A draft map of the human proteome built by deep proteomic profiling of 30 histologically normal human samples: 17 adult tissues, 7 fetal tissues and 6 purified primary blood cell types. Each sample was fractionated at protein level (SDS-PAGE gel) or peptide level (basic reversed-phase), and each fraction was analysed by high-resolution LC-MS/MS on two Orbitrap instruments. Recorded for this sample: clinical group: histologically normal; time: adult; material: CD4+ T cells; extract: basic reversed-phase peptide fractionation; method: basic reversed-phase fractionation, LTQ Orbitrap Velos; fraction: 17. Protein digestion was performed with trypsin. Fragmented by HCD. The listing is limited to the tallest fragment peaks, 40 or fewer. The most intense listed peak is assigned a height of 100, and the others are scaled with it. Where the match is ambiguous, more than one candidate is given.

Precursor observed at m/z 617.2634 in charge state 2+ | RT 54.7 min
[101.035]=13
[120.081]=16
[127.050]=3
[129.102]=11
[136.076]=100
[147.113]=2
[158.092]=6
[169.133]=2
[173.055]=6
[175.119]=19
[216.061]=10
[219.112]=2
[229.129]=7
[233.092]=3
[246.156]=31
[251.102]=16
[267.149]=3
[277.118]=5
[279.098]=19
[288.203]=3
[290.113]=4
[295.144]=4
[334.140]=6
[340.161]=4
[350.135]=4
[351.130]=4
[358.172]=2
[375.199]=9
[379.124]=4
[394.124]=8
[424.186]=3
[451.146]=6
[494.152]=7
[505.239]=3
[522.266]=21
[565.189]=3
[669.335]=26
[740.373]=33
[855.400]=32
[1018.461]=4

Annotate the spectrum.
175.119,y1 +R
246.156,y2 +A
375.199,y3 +E
522.266,y4 +F
669.335,y5 +F
740.373,y6 +A
855.400,y7 +D
1018.461,y8 +Y
101.035,b1 +(carb)-G
216.061,b2 +D
379.124,b3 +Y
494.152,b4 +D
565.189,b5 +A
158.092,y1-NH3
229.129,y2-NH3
358.172,y3-NH3
505.239,y4-NH3
351.130,a3
219.112,internal AF
251.102,internal DY-CO
267.149,internal FF-CO
277.118,internal FE
279.098,internal DY
295.144,internal FF
334.140,internal DAF
350.135,internal YDA
394.124,internal DYD
424.186,internal FFE
120.081,Imm-F
136.076,Imm-Y

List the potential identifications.
(carb)-GDYDAFFEAR, 99%